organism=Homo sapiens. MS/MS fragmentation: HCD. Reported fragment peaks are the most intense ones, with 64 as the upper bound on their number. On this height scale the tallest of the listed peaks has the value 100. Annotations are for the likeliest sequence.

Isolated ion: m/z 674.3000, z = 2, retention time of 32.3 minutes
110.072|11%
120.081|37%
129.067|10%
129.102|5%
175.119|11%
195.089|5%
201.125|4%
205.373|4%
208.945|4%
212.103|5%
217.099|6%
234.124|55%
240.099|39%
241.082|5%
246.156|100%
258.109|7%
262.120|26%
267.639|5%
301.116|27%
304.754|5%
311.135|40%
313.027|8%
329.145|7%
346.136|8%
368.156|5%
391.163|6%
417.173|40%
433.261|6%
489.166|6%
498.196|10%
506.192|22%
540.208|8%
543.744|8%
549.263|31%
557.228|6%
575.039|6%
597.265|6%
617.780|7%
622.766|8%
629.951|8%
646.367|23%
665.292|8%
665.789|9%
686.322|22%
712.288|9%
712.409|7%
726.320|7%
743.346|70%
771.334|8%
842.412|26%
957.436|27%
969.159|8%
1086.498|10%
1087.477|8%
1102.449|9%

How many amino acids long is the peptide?
Length: 12 residues.

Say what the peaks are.
175.119 → y1 +R
246.156 → y2 +A
549.263 → y5 +STD
686.322 → y6 +H
743.346 → y7 +G
842.412 → y8 +V
957.436 → y9 +D
1086.498 → y10 +E
543.744 → y10(2+)
262.120 → b2 +NF
391.163 → b3 +E
506.192 → b4 +D
1102.449 → b10
726.320 → y7-NH3
489.166 → b4-NH3
234.124 → a2
665.292 → precursor-H2O(2+)
665.789 → precursor-NH3(2+)
195.089 → internal-GH
110.072 → H immonium
120.081 → F immonium

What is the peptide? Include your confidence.
NFEDVGHSTDAR, almost certain

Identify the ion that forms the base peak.
It is y2 at m/z 246.156: the last 2 residues (AR), charge 1+.

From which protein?
Cytochrome b5 (CYB5A, P00167), residues 62 to 73.

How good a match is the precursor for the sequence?
The calculated value is m/z 674.2998, and the resulting error is +0.3 ppm.

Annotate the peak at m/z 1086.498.
m/z 1086.498 is identified as y10, representing the last 10 residues (EDVGHSTDAR), charge 1+.